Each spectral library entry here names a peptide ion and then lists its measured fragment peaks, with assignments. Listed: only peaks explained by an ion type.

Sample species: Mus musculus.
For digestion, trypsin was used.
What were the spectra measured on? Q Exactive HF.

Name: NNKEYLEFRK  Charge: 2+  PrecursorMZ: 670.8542
(102.055, 73) imm E
(112.086, 57) imm R-NH3
(120.081, 86) imm F
(129.102, 1000) y1-H2O
(130.086, 70) y1-NH3
(136.075, 228) imm Y
(147.112, 158) y1
(212.067, 121) b2-NH3
(229.093, 125) b2
(340.157, 121) b3-NH3
(450.280, 185) y3
(469.200, 156) b4-NH3
(486.226, 99) b4
(556.804, 129) y8²⁺
(579.321, 109) y4
(613.820, 103) y9²⁺
(662.339, 268) precursor-NH3²⁺
(692.411, 160) y5
(855.465, 498) y6
(966.492, 75) y7-H2O
(984.511, 626) y7
(1112.601, 153) y8
Est. probability: 99%